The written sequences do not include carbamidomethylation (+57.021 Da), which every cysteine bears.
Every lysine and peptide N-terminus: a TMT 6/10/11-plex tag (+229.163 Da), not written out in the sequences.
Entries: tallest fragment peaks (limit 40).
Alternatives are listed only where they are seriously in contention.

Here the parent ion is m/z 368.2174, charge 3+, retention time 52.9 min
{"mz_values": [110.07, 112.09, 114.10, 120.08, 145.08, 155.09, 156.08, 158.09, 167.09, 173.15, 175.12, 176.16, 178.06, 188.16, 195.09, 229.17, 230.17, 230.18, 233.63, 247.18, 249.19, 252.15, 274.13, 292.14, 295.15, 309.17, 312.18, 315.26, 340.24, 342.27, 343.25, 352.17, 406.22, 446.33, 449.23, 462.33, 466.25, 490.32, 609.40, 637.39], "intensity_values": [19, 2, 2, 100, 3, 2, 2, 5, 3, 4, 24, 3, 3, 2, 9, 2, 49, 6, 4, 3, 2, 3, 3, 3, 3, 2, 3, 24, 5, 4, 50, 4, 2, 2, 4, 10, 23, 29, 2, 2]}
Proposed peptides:
* IFFPGHR (confident)
Chemical formula: C51[13C]4H80N13[15N]O10
Matched intensity: 87%
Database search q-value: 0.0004
Observed mass: 1101.630 Da
Stretches of unproven order: P4-G5
Ions assigned: imm(H) 110.07, imm(R-17) 112.09, imm(F) 120.08, y1-17 158.09, internal GH-28 167.09, y1 175.12, internal GH 195.09, whole tag 230.17, y4^2 233.63, internal PGH 292.14, y2-17 295.15, y2 312.18, a1 315.26, b1 343.25, y3-17 352.17, y4-17 449.23, a2 462.33, y4 466.25, b2 490.32, a3 609.40, b3 637.39

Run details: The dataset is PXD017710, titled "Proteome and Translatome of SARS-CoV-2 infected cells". Species sampled: Homo sapiens. Recorded for this sample: run type: fraction series; material: cells; fraction: 8. Digestion of the proteins employed trypsin. Instrument: Q Exactive HF, HCD.